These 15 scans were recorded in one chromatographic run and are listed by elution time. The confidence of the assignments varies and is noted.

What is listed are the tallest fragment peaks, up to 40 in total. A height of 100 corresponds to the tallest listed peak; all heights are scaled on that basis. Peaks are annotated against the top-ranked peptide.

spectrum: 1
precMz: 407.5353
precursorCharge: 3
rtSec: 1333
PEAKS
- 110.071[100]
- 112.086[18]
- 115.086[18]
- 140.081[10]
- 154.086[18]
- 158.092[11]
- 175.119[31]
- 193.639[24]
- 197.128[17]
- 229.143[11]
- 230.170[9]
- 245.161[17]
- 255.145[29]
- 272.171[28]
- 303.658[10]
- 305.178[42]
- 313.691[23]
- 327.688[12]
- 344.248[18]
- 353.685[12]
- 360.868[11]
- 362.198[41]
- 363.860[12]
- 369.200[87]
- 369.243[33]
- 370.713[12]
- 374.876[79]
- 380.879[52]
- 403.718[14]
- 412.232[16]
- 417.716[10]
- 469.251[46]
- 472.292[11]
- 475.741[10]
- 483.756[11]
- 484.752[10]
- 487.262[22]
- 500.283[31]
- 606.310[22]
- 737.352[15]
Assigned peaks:
110.07 → immonium H
112.09 → immonium R-NH3
158.09 → y1-NH3
175.12 → y1
193.64 → b1 2+
230.17 → cleaved tag
255.15 → y2-NH3
272.17 → y2
303.66 → y5-H3PO4 2+
327.69 → b3 2+
362.20 → b4-H3PO4 2+
374.88 → parent-H3PO4 3+
469.25 → y4-H3PO4
500.28 → b2-NH3
606.31 → y5-H3PO4
737.35 → y6-H3PO4
Match: (tmt)-RMHS(ph)QPR
Confidence: 99%
Next best: none found
Precursor mass error: -0.6 ppm

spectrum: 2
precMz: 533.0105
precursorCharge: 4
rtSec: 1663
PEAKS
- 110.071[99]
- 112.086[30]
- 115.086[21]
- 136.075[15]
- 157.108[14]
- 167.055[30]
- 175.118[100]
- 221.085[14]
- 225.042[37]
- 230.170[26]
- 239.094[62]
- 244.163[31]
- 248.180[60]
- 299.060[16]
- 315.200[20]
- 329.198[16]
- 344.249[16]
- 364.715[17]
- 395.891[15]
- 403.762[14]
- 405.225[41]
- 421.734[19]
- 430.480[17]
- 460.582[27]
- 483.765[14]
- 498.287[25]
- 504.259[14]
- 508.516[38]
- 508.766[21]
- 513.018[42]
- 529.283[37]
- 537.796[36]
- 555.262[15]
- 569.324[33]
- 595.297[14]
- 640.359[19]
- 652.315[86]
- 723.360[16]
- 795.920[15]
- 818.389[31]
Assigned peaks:
110.07 → immonium H
112.09 → immonium R-NH3
157.11 → y1-H2O
175.12 → y1
230.17 → cleaved tag
329.20 → b4 2+
364.72 → b5 2+
405.23 → b9 3+
421.73 → b6 2+
498.29 → b2-NH3
508.52 → parent-H3PO4 4+
508.77 → parent-H3PO4 4+ iso1
529.28 → b8 2+
555.26 → y5
569.32 → b3-NH3
595.30 → y11-H3PO4 2+
640.36 → b4-NH3
652.32 → y6
795.92 → b14-H3PO4 2+
818.39 → y8-H3PO4
Match: (tmt)-REAAANTNRPS(ph)PGGHER
Confidence: 98%
Next best: none found
Precursor mass error: +0.1 ppm

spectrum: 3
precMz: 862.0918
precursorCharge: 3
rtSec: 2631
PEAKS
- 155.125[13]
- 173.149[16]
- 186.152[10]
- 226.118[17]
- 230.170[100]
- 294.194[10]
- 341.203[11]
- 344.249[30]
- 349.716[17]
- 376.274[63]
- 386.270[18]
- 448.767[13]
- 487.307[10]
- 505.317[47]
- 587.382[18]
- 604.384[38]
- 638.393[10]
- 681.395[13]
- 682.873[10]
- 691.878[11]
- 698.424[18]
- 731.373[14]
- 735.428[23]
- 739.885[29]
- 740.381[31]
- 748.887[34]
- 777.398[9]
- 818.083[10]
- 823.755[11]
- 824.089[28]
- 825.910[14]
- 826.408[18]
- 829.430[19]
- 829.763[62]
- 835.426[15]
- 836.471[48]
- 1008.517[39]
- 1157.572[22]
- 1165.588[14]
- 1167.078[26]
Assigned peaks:
226.12 → PQ internal
230.17 → cleaved tag
349.72 → b4-H3PO4 2+
376.27 → y1
386.27 → b1
448.77 → b6-H3PO4 2+
487.31 → y2-H2O
505.32 → y2
604.38 → y3
698.42 → b4-H3PO4
735.43 → y4
739.89 → b11-H3PO4 2+
740.38 → b11-H3PO4 2+ iso1
825.91 → b13-H3PO4 2+
826.41 → b13-H3PO4 2+ iso1
829.43 → parent-H3PO4 3+
836.47 → y5
1008.52 → y7
Match: (tmt)-RSRS(ph)PTPQNQDGDTMVEK(tmt)
Confidence: 90%
Next best: (tmt)-RS(ph)RSPTPQNQDGDTMVEK(tmt) (5%)
Precursor mass error: +0.7 ppm

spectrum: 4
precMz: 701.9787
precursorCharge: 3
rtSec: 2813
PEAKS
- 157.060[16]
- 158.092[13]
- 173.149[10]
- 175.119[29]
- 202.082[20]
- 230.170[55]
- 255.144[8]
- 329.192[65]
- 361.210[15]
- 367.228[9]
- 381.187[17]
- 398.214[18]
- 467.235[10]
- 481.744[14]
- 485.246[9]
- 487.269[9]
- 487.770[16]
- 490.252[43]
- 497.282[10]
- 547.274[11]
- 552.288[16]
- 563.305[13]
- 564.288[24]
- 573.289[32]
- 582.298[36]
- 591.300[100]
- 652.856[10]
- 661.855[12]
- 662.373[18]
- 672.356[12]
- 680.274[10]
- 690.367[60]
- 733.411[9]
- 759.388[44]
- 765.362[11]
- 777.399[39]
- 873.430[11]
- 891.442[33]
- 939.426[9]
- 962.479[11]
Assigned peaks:
158.09 → y1-NH3
175.12 → y1
202.08 → SN internal
230.17 → cleaved tag
329.19 → y3
361.21 → b1
398.21 → y4-H3PO4
485.25 → y5-H3PO4
490.25 → b2
563.31 → a3
573.29 → b3-H2O
582.30 → y6-H3PO4
591.30 → b3
662.37 → a4
672.36 → b4-H2O
680.27 → y6
690.37 → b4
759.39 → b5-H2O
777.40 → b5
873.43 → b6-H2O
891.44 → b6
962.48 → b7
Match: (tmt)-METVSNASSSSNPSS(ph)PGR
Confidence: 95%
Next best: none found
Precursor mass error: +0.0 ppm

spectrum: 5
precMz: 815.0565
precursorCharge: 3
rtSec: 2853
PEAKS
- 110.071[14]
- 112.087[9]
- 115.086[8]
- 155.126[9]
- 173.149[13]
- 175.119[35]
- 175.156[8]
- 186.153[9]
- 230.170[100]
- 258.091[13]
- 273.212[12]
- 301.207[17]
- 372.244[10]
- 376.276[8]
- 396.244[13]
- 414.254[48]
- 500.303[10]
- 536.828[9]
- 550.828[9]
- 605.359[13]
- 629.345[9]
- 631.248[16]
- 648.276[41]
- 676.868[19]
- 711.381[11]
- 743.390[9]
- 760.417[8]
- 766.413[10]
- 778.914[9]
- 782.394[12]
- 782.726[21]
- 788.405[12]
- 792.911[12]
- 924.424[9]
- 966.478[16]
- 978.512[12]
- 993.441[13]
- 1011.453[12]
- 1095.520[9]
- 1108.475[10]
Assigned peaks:
110.07 → immonium H
112.09 → immonium R-NH3
175.12 → y1
230.17 → cleaved tag
258.09 → PC(cam) internal
273.21 → a1
301.21 → b1
372.24 → b2
500.30 → b3
550.83 → b6 2+
629.35 → b4
631.25 → y5-NH3
648.28 → y5
676.87 → b8 2+
711.38 → b9-H3PO4 2+
743.39 → b5
782.39 → parent-H3PO4 3+
782.73 → parent-H3PO4 3+ iso1
792.91 → b10-H3PO4 2+
924.42 → y7
993.44 → y8-H3PO4
1108.48 → y9-H3PO4
Match: (tmt)-AAQENK(tmt)HDS(ph)YIPC(cam)SER
Confidence: 99%
Next best: none found
Precursor mass error: +2.9 ppm

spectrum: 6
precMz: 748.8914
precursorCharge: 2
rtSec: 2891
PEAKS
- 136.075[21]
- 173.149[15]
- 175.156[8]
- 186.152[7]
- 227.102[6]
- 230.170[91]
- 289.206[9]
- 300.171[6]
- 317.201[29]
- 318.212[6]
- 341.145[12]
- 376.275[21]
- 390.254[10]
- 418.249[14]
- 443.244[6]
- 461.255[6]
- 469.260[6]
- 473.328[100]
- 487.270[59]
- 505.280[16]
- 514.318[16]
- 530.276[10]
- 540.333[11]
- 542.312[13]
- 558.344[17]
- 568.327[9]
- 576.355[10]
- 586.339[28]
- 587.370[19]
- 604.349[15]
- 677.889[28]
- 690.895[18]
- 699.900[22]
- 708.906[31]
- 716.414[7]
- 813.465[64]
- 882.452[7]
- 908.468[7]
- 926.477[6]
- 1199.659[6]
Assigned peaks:
227.10 → PE internal
230.17 → cleaved tag
289.21 → a1
317.20 → b1
341.15 → PEN internal
376.28 → y1
390.25 → a2
418.25 → b2
473.33 → y2
487.27 → b3-H3PO4
586.34 → b4-H3PO4
587.37 → y3
699.90 → parent-H3PO4 2+
716.41 → y4
813.47 → y5
926.48 → b7-H3PO4
Match: (tmt)-STS(ph)VPENPK(tmt)
Confidence: 98%
Next best: none found
Precursor mass error: -0.4 ppm

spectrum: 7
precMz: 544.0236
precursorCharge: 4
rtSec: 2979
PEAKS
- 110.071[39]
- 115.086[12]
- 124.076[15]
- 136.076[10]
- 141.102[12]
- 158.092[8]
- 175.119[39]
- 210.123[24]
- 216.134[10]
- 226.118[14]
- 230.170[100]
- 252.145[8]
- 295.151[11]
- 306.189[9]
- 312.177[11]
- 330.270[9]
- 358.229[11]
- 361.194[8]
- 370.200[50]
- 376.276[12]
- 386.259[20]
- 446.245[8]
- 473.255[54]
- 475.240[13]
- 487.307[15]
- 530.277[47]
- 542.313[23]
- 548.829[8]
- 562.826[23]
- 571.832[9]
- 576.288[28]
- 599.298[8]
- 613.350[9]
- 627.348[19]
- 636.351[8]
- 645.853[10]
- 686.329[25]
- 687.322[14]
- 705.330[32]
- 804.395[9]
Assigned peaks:
110.07 → immonium H
136.08 → immonium Y
158.09 → y1-NH3
175.12 → y1
230.17 → cleaved tag
295.15 → y2-NH3
312.18 → y2
358.23 → b2
473.26 → b3
475.24 → y3
487.31 → K(tmt)E internal
530.28 → b4
571.83 → b8-H3PO4 2+
576.29 → y4
599.30 → b5-H2O
636.35 → b9-H3PO4 2+
645.85 → y8 2+
686.33 → b6-H3PO4
687.32 → y5-H2O
705.33 → y5
804.40 → y6
Match: (tmt)-AGDGSS(ph)VK(tmt)EVETYHR
Confidence: 55%
Next best: (tmt)-AGDGS(ph)SVK(tmt)EVETYHR (40%)

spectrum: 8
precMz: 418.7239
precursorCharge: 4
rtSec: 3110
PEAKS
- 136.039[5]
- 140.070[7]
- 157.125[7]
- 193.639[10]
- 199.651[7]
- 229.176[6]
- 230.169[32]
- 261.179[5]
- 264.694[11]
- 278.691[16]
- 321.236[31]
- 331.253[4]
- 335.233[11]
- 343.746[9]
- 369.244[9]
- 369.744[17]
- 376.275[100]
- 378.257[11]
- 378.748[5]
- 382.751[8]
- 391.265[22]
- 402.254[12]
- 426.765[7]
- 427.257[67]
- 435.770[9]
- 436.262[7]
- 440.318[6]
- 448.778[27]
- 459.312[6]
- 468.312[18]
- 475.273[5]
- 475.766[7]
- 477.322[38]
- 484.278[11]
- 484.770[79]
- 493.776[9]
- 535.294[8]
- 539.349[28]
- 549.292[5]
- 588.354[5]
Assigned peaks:
193.64 → b1 2+
230.17 → cleaved tag
278.69 → b3 2+
335.23 → b4 2+
369.74 → b5-H3PO4 2+
376.28 → y1
427.26 → b6-H3PO4 2+
459.31 → y2-H2O
468.31 → b2-NH3
477.32 → y2
484.77 → b7-H3PO4 2+
539.35 → b3-NH3
549.29 → b8-H3PO4 2+
588.35 → y3-H2O
Match: (tmt)-RVALS(ph)DDETK(tmt)
Confidence: 99%
Next best: none found
Precursor mass error: +1.1 ppm

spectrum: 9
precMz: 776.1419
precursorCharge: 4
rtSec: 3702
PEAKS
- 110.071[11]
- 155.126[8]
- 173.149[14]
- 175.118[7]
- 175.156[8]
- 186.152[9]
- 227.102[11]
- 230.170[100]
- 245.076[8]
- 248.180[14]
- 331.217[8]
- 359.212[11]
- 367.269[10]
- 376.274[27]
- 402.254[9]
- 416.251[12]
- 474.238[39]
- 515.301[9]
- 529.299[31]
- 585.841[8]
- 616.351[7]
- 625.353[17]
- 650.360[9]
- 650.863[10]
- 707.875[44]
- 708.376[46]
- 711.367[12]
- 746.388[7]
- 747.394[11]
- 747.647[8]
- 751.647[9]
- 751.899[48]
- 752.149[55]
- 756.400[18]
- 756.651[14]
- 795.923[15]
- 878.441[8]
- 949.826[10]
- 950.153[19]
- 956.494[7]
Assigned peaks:
230.17 → cleaved tag
331.22 → a1
359.21 → b1
367.27 → y2 2+
376.27 → y1
402.25 → a2
650.86 → y7 2+
751.65 → parent-H3PO4 4+
Match: (tmt)-EAAS(ph)ILQELQVET(ph)YGSMEK(tmt)K(tmt)
Confidence: 30%
Next best: (tmt)-EAAS(ph)ILQELQVETY(ph)GSMEK(tmt)K(tmt) (20%); (tmt)-EAAS(ph)ILQELQVETYGS(ph)MEK(tmt)K(tmt) (5%)

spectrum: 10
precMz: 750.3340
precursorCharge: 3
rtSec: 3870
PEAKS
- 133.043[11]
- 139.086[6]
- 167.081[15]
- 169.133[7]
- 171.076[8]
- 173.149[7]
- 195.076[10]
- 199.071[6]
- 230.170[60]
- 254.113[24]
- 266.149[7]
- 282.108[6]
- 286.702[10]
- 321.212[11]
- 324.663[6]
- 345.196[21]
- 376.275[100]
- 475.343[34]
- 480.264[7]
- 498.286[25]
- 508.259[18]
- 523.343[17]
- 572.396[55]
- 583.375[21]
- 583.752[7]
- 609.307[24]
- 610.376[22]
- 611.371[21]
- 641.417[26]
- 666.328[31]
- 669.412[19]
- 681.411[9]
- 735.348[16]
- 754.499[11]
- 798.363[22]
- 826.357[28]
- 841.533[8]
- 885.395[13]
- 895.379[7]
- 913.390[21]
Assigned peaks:
133.04 → immonium C(cam)
230.17 → cleaved tag
286.70 → y3 2+
321.21 → y4-H3PO4 2+
345.20 → b1
376.28 → y1
475.34 → y2
480.26 → a2
508.26 → b2
572.40 → y3
609.31 → b3
641.42 → y4-H3PO4
666.33 → b4
754.50 → y5-H3PO4
798.36 → a5
826.36 → b5
841.53 → y6-H3PO4
885.40 → a6
895.38 → b6-H2O
913.39 → b6
Match: (tmt)-DYTGC(cam)STS(ph)ESLS(ph)PVK(tmt)
Confidence: 70%
Next best: (tmt)-DYTGC(cam)ST(ph)SESLS(ph)PVK(tmt) (20%)

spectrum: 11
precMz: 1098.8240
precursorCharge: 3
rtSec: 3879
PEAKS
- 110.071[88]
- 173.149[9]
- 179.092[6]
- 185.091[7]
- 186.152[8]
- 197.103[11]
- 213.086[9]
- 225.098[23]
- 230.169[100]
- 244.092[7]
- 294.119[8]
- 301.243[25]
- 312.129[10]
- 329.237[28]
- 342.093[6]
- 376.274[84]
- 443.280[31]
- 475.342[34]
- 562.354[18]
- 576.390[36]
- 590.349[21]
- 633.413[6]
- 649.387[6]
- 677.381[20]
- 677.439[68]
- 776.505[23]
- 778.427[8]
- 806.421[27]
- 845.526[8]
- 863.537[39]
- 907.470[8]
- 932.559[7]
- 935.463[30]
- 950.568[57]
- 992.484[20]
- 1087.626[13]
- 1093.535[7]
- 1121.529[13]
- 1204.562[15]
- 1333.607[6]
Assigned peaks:
110.07 → immonium H
197.10 → SH-CO internal
225.10 → SH internal
230.17 → cleaved tag
244.09 → DQ internal
294.12 → SSH-H2O internal
301.24 → a1
312.13 → SSH internal
329.24 → b1
376.27 → y1
443.28 → b2
475.34 → y2
562.35 → a3
576.39 → y3
590.35 → b3
649.39 → a4
677.38 → b4
677.44 → y4
776.51 → y5
778.43 → a5
806.42 → b5
845.53 → y6-H2O
863.54 → y6
907.47 → a6
932.56 → y7-H2O
935.46 → b6
950.57 → y7
992.48 → b7
1087.63 → y8
1093.54 → a8
1121.53 → b8
1204.56 → b9-H3PO4
1333.61 → b10-H3PO4
Match: (tmt)-VNFSEEGET(ph)EEDDQDSSHSSVTTVK(tmt)
Confidence: 50%
Next best: (tmt)-VNFSEEGETEEDDQDS(ph)SHSSVTTVK(tmt) (35%); (tmt)-VNFSEEGETEEDDQDSS(ph)HSSVTTVK(tmt) (15%)

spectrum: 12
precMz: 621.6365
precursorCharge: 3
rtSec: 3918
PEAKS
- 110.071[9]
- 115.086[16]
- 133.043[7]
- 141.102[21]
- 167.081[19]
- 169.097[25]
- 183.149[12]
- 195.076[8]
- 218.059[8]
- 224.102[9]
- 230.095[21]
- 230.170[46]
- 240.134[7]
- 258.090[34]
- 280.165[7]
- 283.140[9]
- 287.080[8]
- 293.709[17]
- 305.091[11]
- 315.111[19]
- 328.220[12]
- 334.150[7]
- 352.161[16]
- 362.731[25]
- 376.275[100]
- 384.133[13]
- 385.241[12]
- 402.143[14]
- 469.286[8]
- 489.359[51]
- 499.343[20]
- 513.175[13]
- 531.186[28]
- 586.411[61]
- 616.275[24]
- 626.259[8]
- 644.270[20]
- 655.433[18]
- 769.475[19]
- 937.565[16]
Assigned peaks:
133.04 → immonium C(cam)
141.10 → AP-CO internal
167.08 → b2-H2O
169.10 → AP internal
218.06 → C(cam)G internal
230.10 → PC(cam)-CO internal
230.17 → cleaved tag
258.09 → PC(cam) internal
283.14 → PAN internal
287.08 → C(cam)GS-H2O internal
293.71 → y3 2+
305.09 → C(cam)GS internal
315.11 → PC(cam)G internal
328.22 → y4-H3PO4 2+
376.28 → y1
385.24 → y5-H3PO4 2+
402.14 → PC(cam)GS internal
469.29 → y7-H3PO4 2+
489.36 → y2
531.19 → PC(cam)GSE internal
586.41 → y3
644.27 → PC(cam)GSEL internal
655.43 → y4-H3PO4
769.48 → y5-H3PO4
937.57 → y7-H3PO4
Match: (ac)-AAPC(cam)GSELPANS(ph)PLK(tmt)
Confidence: 90%
Next best: none found
Precursor mass error: +1.5 ppm

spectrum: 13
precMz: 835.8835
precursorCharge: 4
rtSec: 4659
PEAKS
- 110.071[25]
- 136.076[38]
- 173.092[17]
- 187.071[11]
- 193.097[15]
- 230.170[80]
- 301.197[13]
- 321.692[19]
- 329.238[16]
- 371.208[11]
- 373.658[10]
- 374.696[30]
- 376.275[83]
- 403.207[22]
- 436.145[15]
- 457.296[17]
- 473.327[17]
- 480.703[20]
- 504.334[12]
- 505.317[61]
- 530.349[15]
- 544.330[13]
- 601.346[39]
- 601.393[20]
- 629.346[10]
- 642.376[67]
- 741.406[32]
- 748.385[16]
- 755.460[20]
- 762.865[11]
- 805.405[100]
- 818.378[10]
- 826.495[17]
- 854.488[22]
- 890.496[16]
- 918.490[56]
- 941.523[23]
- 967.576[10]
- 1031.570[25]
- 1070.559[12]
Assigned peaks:
110.07 → immonium H
136.08 → immonium Y
187.07 → EG internal
230.17 → cleaved tag
321.69 → y3 2+
329.24 → b1
376.28 → y1
457.30 → b2
505.32 → y2
544.33 → b3
601.35 → b4
642.38 → y3
741.41 → b6-CH4SO
748.39 → b5
755.46 → y4
805.41 → b6
854.49 → b7-CH4SO
890.50 → a7
918.49 → b7
941.52 → y6
967.58 → b8-CH4SO
1031.57 → b8
1070.56 → y7
Match: (tmt)-VQSGM(ox)GLILQGYES(ph)GS(ph)EEEGEIHEK(tmt)
Confidence: 40%
Next best: (tmt)-VQSGM(ox)GLILQGY(ph)ES(ph)GSEEEGEIHEK(tmt) (30%); (tmt)-VQSGM(ox)GLILQGY(ph)ESGS(ph)EEEGEIHEK(tmt) (25%)

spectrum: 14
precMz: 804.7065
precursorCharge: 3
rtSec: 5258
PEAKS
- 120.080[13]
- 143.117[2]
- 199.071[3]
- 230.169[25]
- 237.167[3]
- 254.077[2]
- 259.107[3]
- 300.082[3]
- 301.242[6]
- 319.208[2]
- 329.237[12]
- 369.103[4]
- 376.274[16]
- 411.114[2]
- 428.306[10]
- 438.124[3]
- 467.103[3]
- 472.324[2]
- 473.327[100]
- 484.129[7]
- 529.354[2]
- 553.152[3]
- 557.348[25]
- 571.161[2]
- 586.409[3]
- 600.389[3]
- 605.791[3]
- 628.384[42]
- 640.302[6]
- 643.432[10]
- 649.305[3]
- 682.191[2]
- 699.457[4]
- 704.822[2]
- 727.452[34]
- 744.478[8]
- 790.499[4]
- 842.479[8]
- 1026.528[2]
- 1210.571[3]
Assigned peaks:
230.17 → cleaved tag
237.17 → y2 2+
376.27 → y1
473.33 → y2
704.82 → y9 2+
Match: (tmt)-TESTY(ph)LAEM(ox)HRQS(ph)PK(tmt)
Confidence: 30%
Next best: (tmt)-T(ph)ESTYLAEM(ox)HRQS(ph)PK(tmt) (10%); (tmt)-TES(ph)TYLAEM(ox)HRQS(ph)PK(tmt) (10%); (tmt)-TEST(ph)YLAEM(ox)HRQS(ph)PK(tmt) (5%)

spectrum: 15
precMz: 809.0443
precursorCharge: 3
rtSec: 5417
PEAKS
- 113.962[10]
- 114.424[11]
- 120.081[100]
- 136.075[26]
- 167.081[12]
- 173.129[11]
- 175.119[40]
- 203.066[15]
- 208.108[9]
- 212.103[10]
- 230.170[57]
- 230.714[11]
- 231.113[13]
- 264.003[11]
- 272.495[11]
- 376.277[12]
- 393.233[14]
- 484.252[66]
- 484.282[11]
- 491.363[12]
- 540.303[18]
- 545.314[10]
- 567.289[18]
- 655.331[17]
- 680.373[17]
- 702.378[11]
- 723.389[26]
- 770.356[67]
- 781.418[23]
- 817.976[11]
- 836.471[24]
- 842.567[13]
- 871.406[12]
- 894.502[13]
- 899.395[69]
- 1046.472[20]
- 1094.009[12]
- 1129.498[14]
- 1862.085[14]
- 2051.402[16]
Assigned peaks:
120.08 → immonium F
136.08 → immonium Y
175.12 → y1
230.17 → cleaved tag
393.23 → b1
484.25 → y4
540.30 → b2
567.29 → y5-H3PO4
655.33 → b3
680.37 → y6-H3PO4
770.36 → b4
781.42 → y7-H3PO4
871.41 → a5
894.50 → y8-H3PO4
899.40 → b5
1046.47 → b6
1129.50 → b7-H2O
Match: (tmt)-YFDDEFTAQSITIT(ph)PPDR
Confidence: 99%
Next best: none found
Precursor mass error: +0.9 ppm

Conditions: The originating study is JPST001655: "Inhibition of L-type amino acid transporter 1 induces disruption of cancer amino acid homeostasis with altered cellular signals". The sample was obtained from Homo sapiens. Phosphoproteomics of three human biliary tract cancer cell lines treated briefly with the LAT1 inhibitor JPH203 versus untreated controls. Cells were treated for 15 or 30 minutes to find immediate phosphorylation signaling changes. The sample: material: biliary tract cancer cells; strain: KKU-100; time: 15 min; extract: Fe(III)-IMAC phosphopeptide enrichment. Enzyme used for proteolysis: trypsin. MS/MS acquired on Q Exactive.